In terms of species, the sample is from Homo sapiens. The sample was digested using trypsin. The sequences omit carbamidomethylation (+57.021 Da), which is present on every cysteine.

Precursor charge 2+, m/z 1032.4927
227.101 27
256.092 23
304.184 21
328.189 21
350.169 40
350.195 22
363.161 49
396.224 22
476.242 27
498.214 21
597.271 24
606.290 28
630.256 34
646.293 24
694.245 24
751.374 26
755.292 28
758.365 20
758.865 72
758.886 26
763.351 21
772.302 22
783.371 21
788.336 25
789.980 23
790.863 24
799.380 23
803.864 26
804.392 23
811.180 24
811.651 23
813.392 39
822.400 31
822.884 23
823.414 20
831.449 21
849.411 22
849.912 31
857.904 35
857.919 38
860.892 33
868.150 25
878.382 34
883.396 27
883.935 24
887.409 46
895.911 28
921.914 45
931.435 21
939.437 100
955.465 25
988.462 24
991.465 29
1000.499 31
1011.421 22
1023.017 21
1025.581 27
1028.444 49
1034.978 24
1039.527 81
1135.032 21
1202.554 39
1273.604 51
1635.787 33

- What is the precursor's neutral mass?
  Using (m/z − 1.00728) × 2, the mass is 2062.971 Da.

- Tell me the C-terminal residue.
  Residue: alanine (A).

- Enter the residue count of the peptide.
  19 residues long.

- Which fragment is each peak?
  350.169 is y3 | 788.336 is b7 | 887.409 is b8 | 1000.499 is b9 | 1202.554 is b11 | 1273.604 is b12 | 758.365 is b14++ | 822.400 is b15++ | 857.904 is b16++ | 939.437 is b17++ | 931.435 is y9-H2O | 498.214 is b4-H2O | 813.392 is b15-H2O++ | 849.411 is b16-NH3++ | 328.189 is internal VID | 849.912 is b16-NH3++ M+1

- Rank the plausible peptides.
  KEEENASVIDSAELQAYPA
Estimated probability: 99%

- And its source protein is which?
  DNA-dependent protein kinase catalytic subunit (PRKDC, P78527), residues 3426 to 3444.

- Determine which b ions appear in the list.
  b7, b8, b9, b11, b12, b14, b15, b16 and b17.

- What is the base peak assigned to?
  For m/z 939.437, the assignment is b17++: the first 17 residues (KEEENASVIDSAELQAY), charge 2+.

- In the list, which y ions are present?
  y3.